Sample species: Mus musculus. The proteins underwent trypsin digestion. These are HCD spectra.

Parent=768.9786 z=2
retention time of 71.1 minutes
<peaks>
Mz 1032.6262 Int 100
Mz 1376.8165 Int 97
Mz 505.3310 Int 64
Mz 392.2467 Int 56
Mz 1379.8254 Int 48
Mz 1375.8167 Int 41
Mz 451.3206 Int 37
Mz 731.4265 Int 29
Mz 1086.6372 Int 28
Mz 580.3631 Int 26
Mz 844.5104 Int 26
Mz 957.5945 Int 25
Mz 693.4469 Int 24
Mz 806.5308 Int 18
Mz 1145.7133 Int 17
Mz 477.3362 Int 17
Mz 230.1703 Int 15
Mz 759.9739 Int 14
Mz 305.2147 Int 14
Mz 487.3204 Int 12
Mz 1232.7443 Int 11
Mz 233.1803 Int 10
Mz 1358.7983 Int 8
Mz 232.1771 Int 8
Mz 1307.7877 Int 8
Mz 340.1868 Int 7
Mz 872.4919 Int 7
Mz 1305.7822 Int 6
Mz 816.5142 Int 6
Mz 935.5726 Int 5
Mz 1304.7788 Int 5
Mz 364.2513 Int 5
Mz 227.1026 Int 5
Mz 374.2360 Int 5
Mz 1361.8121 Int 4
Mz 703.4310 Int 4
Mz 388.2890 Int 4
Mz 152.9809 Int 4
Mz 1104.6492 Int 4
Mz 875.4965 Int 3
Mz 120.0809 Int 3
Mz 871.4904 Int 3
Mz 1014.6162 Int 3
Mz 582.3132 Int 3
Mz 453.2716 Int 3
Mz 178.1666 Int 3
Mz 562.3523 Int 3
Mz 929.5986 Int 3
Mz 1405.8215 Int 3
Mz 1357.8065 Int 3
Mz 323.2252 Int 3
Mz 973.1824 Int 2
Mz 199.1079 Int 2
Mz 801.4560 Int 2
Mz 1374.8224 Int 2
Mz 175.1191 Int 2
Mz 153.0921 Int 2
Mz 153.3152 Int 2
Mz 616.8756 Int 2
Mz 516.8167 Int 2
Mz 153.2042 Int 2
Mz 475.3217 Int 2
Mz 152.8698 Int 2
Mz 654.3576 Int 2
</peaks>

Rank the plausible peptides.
{"(tmtpro)-SLPELLEK(tmtpro)": "99%"}

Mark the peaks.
{"199.1079": "internal-PE-CO", "227.1026": "internal-PE", "305.2147": "intact tag", "340.1868": "internal-LPE", "364.2513": "a1", "392.2467": "b1", "451.3206": "y1", "453.2716": "internal-LPEL", "477.3362": "a2", "487.3204": "b2-H2O", "505.3310": "b2", "516.8167": "y6^2", "562.3523": "y2-H2O", "580.3631": "y2", "582.3132": "internal-PELLE", "693.4469": "y3", "703.4310": "a4", "731.4265": "b4", "759.9739": "precursor-H2O^2", "806.5308": "y4", "816.5142": "a5", "844.5104": "b5", "929.5986": "a6", "935.5726": "y5", "957.5945": "b6", "1014.6162": "y6-H2O", "1032.6262": "y6", "1086.6372": "b7", "1145.7133": "y7"}

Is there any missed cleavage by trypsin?
Count: 0.

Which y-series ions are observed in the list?
y1, y2, y3, y4, y5, y6 and y7.

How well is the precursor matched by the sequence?
Using the theoretical m/z of 768.9783, one obtains an error of +0.4 ppm.

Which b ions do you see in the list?
b1, b2, b4, b5, b6 and b7.